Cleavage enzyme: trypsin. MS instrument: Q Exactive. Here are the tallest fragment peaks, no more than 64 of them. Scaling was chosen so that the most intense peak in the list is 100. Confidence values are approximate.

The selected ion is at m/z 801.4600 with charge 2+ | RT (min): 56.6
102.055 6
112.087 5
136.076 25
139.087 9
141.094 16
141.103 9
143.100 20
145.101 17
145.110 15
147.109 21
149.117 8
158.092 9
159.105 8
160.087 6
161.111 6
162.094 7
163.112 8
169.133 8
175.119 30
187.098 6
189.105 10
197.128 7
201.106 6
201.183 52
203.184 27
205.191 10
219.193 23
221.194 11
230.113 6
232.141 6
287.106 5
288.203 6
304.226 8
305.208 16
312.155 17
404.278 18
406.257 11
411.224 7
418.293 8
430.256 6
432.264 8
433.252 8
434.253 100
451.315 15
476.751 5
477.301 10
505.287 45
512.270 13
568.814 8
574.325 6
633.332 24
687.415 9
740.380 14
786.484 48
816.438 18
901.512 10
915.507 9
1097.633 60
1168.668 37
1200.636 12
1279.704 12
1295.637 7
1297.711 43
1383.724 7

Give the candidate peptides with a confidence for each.
(itraq8)-EAPVDVLTQIGR
Confidence: 99%
Could also be: -

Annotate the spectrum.
imm E at 102.055; imm R-NH3 at 112.087; y1-NH3 at 158.092; y1 at 175.119; y2 at 232.141; internal PVD at 312.155; a1 at 406.257; internal PVDV at 411.224; b1 at 434.253; a2 at 477.301; b2 at 505.287; y5 at 574.325; y6 at 687.415; y7 at 786.484; b5 at 816.438; y8 at 901.512; b6 at 915.507; y10 at 1097.633; y11 at 1168.668